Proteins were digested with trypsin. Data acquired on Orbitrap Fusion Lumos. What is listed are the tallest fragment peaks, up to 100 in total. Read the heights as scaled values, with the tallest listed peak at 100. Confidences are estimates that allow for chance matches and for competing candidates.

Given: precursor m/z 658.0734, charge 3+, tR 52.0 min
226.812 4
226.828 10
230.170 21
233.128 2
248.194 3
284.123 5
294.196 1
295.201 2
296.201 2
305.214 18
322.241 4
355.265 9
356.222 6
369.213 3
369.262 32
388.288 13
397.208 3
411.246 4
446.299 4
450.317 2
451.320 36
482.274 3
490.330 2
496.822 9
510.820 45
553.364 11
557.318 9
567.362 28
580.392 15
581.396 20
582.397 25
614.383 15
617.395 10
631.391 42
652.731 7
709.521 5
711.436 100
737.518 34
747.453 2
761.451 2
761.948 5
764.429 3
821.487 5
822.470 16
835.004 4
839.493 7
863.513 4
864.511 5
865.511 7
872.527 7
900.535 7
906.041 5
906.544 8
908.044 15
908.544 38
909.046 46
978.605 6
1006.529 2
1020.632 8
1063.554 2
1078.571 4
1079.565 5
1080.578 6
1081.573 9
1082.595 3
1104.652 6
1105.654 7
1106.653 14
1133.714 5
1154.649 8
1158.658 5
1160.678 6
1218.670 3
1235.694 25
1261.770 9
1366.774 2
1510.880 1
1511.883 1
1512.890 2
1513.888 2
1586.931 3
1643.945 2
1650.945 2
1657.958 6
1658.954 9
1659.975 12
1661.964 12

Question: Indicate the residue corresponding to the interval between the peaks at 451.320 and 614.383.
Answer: Peak-to-peak difference 163.063; matches tyrosine (Y), residue mass 163.063.

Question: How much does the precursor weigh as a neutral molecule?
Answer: It comes to 1971.198 Da, via (m/z − 1.00728) × 3.

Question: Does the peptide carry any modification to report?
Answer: The answer is yes: a TMTpro tag on the N-terminus, a TMTpro tag on K1 and a TMTpro tag on K9.

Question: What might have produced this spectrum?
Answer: {"(+304.21)-K(+304.21)PGEIQPYK(+304.21)": "99%"}

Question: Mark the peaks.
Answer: 284.123 int. PGE; 305.214 tag ion; 356.222 y3 2+; 369.262 b1 2+; 397.208 int. PGEI; 446.299 b3 2+; 451.320 y1; 510.820 b4 2+; 567.362 b5 2+; 614.383 y2; 631.391 b6 2+; 709.521 a1; 711.436 y3; 737.518 b1; 761.451 b8 2+; 821.487 y4-H2O; 822.470 y4-NH3; 839.493 y4; 1020.632 b4; 1133.714 b5; 1218.670 y8-NH3; 1235.694 y8; 1261.770 b6

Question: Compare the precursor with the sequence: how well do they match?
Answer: The calculated value is m/z 658.0731, and the resulting error is +0.4 ppm.